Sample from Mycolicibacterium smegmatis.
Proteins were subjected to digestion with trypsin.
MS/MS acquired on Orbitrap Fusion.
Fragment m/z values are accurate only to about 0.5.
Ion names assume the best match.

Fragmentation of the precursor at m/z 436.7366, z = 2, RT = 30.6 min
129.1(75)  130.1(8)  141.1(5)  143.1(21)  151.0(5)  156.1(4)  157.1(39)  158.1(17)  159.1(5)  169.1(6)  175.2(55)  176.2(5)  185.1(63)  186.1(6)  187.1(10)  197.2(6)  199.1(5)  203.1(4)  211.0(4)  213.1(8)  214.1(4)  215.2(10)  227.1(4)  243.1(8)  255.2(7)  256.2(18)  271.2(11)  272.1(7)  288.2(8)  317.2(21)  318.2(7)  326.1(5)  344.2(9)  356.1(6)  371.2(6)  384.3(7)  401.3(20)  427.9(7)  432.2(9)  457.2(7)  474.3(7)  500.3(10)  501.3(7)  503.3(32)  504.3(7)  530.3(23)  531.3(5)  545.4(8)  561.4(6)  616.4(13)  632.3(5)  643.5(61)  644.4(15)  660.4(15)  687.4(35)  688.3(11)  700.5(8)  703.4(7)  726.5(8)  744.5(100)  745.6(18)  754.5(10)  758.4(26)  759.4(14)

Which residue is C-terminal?
Residue: arginine (R).

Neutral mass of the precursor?
871.459 Da, obtained as 2 × (m/z − 1.00728).

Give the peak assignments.
185.1 a2
175.2 y1
157.1 y1-H2O
530.3 b5
660.4 y6
545.4 y5
213.1 b2
457.2 y4-NH3
474.3 y4
255.2 y2-NH3
531.3 b5 M+1

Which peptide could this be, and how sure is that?
1. LVDAMAPR - 0.99

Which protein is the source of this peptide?
SAM-dependent methyltransferase (MSMEG_3430, A0QXU6), residues 41 to 48.